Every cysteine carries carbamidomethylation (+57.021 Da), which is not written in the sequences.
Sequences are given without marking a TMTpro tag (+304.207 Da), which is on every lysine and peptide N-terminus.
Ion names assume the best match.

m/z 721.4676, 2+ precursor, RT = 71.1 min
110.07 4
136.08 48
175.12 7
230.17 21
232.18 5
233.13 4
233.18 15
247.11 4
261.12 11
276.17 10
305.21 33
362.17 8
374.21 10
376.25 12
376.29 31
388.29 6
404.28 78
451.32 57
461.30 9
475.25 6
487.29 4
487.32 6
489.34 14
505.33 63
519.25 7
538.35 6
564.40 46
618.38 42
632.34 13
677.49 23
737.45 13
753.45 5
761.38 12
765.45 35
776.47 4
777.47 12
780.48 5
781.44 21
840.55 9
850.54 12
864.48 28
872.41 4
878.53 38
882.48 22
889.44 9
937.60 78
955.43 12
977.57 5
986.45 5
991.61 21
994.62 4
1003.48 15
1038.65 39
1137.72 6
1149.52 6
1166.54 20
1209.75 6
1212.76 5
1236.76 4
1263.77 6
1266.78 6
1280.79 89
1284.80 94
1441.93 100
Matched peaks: imm(Y) (136.08), int(PY-CO) (233.13), int(PY) (261.12), intact tag (305.21), int(TPY) (362.17), int(PYI) (374.21), a1 (376.29), b1 (404.28), y1 (451.32), int(TPYI) (475.25), int(PYIL) (487.29), b2-H2O (487.32), b2 (505.33), y2 (564.40), y3 (677.49), a4 (737.45), b4 (765.45), y4 (840.55), a5 (850.54), b5 (878.53), y5 (937.60), b6 (991.61), y6 (1038.65), parent (1441.93)
Top candidate: VTPYILK
Probability correct: 99%
Next best: none
Modifications: only the fixed ones | Chemical formula: C57[13C]14H118N10[15N]4O16 | Monoisotopic mass: 1440.9201 Da | Protein match: RCG54790, isoform CRA_c (Tomm5, A6IJ86) | Protein positions: 40-46 | Species: Rattus norvegicus | Observed mass: 1440.921 Da | Residues whose order the peaks leave open: none

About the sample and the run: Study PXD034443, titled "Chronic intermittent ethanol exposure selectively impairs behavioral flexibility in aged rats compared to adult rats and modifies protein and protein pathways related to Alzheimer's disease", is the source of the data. The material is from Rattus norvegicus. The sample: material: hippocampus; time: aged (70 weeks old at start); tmt mix: ethanol gavage and water gavage rats; fraction: 20. Proteins were cut into peptides with trypsin. Acquisition was done on Q Exactive HF.